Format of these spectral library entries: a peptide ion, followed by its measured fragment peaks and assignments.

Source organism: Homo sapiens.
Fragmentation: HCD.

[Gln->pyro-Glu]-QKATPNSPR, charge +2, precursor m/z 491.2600
121.077;2
129.103;17
132.103;2
139.496;2
166.088;3
173.095;2 "int(AT)"
173.808;2
175.121;3 "y1"
194.865;2
201.127;2
213.162;3
213.997;3
222.126;5 "b2-H2O"
224.016;9
240.136;21 "b2"
245.079;5
272.172;3 "y2"
284.012;6
293.163;21 "b3-H2O"
298.145;3
310.082;2
310.131;12
311.174;7 "b3"
311.294;3
323.176;3
329.184;3
359.208;4 "y3"
375.023;4
384.227;6 "a4"
394.213;13 "b4-H2O"
407.093;3
407.142;4
412.223;22 "b4"
434.152;3
473.250;6 "y4"
482.255;11 "precursor-H2O++"
570.218;5
570.304;100 "y5"
671.353;13 "y6"
742.389;25 "y7"
Match probability: 90%

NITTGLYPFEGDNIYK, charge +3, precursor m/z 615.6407
119.050;9
120.081;15 "immonium F"
129.103;9 "y1-H2O"
130.087;12 "y1-NH3"
136.076;100 "immonium Y"
141.103;9
147.113;11 "y1"
155.118;16
183.113;16
200.140;90 "a2"
217.134;43 "int(PF-CO)"
228.135;24 "b2"
242.114;19 "int(TTG-H2O)"
245.129;23 "int(PF)"
260.125;16 "int(TTG)"
272.160;11 "int(TGL)"
310.177;28 "y2"
345.215;12
373.210;12 "int(ITTG)"
374.171;17 "int(PFE)"
469.241;13 "b5-H2O"
470.227;9 "b5-NH3"
487.252;13 "b5"
537.307;16 "y4"
541.763;52 "y9++"
546.221;11 "int(PFEGD)"
565.299;10
583.317;13
600.336;20 "b6"
660.263;11 "int(PFEGDN)"
709.355;42 "y6"
745.366;11
746.374;13 "b7-NH3"
763.398;13 "b7"
773.351;12
820.384;10 "y7-H2O"
838.395;59 "y7"
985.466;52 "y8"
1082.519;74 "y9"
1245.571;9 "y10"
Match probability: 99%